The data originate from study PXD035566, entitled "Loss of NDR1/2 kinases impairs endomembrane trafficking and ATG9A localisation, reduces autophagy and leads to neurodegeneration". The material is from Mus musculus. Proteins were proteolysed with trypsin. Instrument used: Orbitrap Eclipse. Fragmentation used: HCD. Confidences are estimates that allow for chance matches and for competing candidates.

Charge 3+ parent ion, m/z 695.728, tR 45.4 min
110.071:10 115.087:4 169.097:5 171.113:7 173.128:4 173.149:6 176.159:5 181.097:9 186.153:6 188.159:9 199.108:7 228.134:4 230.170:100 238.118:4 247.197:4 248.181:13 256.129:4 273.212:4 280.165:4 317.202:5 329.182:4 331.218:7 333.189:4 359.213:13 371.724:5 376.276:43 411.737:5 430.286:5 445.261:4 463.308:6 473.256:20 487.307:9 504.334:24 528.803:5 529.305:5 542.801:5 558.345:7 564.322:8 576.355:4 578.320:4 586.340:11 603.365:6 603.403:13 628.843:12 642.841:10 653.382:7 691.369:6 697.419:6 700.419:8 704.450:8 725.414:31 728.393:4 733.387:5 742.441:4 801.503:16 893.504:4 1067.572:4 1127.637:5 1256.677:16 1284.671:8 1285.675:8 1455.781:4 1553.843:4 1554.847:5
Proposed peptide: (tmt)-ENLRPASSAEPTVQK(tmt) 99%
Monoisotopic mass: 2084.1632 Da; Intensity explained: 71%; Cleavages seen: 11 of 14; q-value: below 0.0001; Protein: Junctophilin-3 (Jph3, Q9ET77); Organism: Mus musculus; Observed mass: 2084.162 Da
Peak labels: 169.097 -> int PA, 171.113 -> int PT-CO, 181.097 -> int PT-H2O, 199.108 -> int PT, 228.134 -> int NL, 230.170 -> tag ion, 238.118 -> int PAS-H2O, 256.129 -> int PAS, 329.182 -> int TVQ, 331.218 -> a_1, 359.213 -> b_1, 371.724 -> b_4++, 376.276 -> y_1, 411.737 -> b_5-NH3++, 445.261 -> a_2, 473.256 -> b_2, 487.307 -> y_2-NH3, 504.334 -> y_2, 542.801 -> b_8++, 558.345 -> a_3, 578.320 -> b_9++, 586.340 -> b_3, 603.403 -> y_3, 642.841 -> b_10++, 691.369 -> b_11++, 704.450 -> y_4, 725.414 -> b_4-NH3, 742.441 -> b_4, 801.503 -> y_5, 893.504 -> b_6-NH3, 1067.572 -> b_8-NH3, 1256.677 -> a_10, 1284.671 -> b_10, 1285.675 -> b_10 isotope